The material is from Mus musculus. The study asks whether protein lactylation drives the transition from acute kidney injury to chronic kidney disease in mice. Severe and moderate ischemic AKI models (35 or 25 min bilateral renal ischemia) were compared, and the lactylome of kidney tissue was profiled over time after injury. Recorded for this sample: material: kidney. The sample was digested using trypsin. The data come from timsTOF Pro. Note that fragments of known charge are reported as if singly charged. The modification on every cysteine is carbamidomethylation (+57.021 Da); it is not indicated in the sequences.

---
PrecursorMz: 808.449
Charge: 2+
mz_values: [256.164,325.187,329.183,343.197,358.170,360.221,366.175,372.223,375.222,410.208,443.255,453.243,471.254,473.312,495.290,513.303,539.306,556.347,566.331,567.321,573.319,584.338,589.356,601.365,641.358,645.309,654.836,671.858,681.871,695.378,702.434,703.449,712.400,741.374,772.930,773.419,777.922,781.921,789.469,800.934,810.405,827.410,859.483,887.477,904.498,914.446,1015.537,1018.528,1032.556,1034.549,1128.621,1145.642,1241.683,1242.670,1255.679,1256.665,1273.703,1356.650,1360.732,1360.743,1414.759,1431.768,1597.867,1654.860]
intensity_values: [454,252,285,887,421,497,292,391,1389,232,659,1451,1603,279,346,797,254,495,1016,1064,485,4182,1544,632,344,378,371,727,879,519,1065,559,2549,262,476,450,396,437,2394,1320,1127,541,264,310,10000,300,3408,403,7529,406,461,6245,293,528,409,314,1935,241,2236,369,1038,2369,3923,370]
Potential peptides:
* ALASQLQDSLK(hib)DLK (prob. 0.90)
Modified residues: hydroxyisobutyrylation on K11 | Intensity explained: 78% | Backbone bonds with an ion: 11 of 13 | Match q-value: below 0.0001 | Source protein: Vinculin (Vcl, Q64727)
Ions assigned:
y(3)+: 375.222
y(4)+: 589.356
y(5)+: 702.434
y(6)+: 789.469
y(7)+: 904.498
y(8)+: 1032.556
y(9)+: 1145.642
y(9)++: 573.319
y(10)+: 1273.703
y(11)+: 1360.732
y(12)+: 1431.768
y(13)++: 772.930
b(3)+: 256.164
b(4)+: 343.197
b(5)+: 471.254
b(6)+: 584.338
b(7)+: 712.400
b(9)+: 914.446
b(11)+: 1241.683
y(7)-NH3+: 887.477
y(8)-NH3+: 1015.537
y(9)-NH3+: 1128.621
y(10)-H2O+: 1255.679
y(10)-NH3+: 1256.665
y(11)-H2O++: 671.858
y(12)-NH3+: 1414.759
b(4)-H2O+: 325.187
b(5)-H2O+: 453.243
b(6)-H2O+: 566.331
b(6)-NH3+: 567.321
b(7)-NH3+: 695.378
b(8)-NH3+: 810.405
a(6)+: 556.347
int SQL: 329.183